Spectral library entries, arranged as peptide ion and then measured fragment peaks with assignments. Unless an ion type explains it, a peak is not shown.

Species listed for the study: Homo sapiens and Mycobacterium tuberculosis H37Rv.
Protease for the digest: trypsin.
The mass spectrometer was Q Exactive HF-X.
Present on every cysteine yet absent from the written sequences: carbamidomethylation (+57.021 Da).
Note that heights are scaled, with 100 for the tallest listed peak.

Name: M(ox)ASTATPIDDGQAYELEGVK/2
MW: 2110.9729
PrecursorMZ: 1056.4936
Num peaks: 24
147.112 8 y1+
191.085 20 a2+
219.079 60 b2+
303.201 14 y3+
306.112 19 b3+
389.149 17 b4-H2O+
407.158 11 b4+
414.194 10 b5-CH4SO+
460.185 14 b5-H2O+
478.196 10 b5+
515.244 15 b6-CH4SO+
545.328 13 y5+
561.233 26 b6-H2O+
579.243 14 b6+
674.369 16 y6+
767.373 16 y14++
837.437 15 y7+
1047.988 11 precursor-NH3++
1093.553 44 y10+
1208.580 31 y11+
1323.592 23 y12+
1515.733 10 y14-H2O+
1533.742 100 y14+
1634.787 15 y15+
Assignment confidence: very high, 99%

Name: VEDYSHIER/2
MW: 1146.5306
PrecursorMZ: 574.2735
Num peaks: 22
102.055 12 E immonium
110.072 31 H immonium
136.076 30 Y immonium
175.119 31 y1+
201.124 50 a2+
217.082 11 internal-ED-CO
229.118 28 b2+
245.078 8 internal-ED
251.102 11 internal-YS
277.657 13 y4++
304.162 16 y2+
344.145 33 b3+
402.703 15 y6++
417.244 20 y3+
460.217 15 y7++
515.733 27 y8-H2O++
524.739 20 y8++
554.306 20 y4+
641.340 47 y5+
804.400 43 y6+
919.426 100 y7+
1048.475 38 y8+
Assignment confidence: very high, 99%

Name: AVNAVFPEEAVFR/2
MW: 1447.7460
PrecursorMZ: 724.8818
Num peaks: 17
120.081 31 F immonium
143.118 19 a2+
158.092 10 y1-NH3+
171.113 18 b2+
175.119 18 y1+
186.087 14 internal-NA
285.155 68 b3+
328.197 9 a4+
339.166 6 b4-NH3+
356.193 59 b4+
455.260 8 b5+
492.293 7 y4+
847.431 89 y7+
994.498 100 y8+
1093.570 32 y9+
1164.601 20 y10+
1278.651 9 y11+
Assignment confidence: very high, 99%